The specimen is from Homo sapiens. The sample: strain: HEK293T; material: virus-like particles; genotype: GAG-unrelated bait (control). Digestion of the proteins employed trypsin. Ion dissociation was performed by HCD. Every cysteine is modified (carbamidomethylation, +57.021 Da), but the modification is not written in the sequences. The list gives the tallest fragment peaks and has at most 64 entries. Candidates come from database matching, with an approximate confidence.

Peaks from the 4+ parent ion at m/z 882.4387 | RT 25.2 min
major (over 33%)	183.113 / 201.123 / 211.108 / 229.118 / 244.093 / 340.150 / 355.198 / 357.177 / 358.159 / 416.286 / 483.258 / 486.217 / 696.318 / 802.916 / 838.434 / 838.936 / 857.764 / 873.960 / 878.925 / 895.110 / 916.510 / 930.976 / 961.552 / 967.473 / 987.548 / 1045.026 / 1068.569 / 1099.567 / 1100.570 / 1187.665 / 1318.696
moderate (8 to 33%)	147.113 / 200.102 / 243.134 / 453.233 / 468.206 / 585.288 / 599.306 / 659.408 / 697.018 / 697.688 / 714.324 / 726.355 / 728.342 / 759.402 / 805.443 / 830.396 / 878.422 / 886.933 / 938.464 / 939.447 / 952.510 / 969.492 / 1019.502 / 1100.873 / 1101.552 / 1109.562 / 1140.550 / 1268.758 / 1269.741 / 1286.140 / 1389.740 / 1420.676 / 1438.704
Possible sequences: {"EVELNELEPEKQPMNAASGAAMSLAGAEKN[Deamidated]GLVK": 0.99}
Mods: deamidation on N30
Monoisotopic mass: 3525.7331 Da
Precursor error: -2.1 ppm
From protein: Amino acid transporter heavy chain SLC3A2 (SLC3A2, P08195)
Organism: Homo sapiens
Order taken from the database: E1-V2, L7-E8, P9-Q12, P13-M14, G19-A20, S23-L24, G26-E28, K29-N30, G31-V33
Annotated peaks:
mz,ion
147.113,y1
416.286,y4
659.408,y6
916.510,y9
987.548,y10
1187.665,y12
1318.696,y13
1389.740,y14
759.402,y16++
802.916,y17++
838.434,y18++
873.960,y19++
930.976,y20++
1045.026,y22++
697.018,y22+++
1286.140,y26++
857.764,y26+++
938.464,y28+++
1019.502,y30+++
229.118,b2
358.159,b3
585.288,b5
714.324,b6
1438.704,b12
211.108,b2-H2O
340.150,b3-H2O
453.233,b4-H2O
696.318,b6-H2O
1420.676,b12-H2O
201.123,a2
200.102,int. GAA
243.134,int. EL
244.093,int. NE
355.198,int. PEK
357.177,int. ELN
483.258,int. PEKQ
486.217,int. ELNE
838.936,y18++ M+1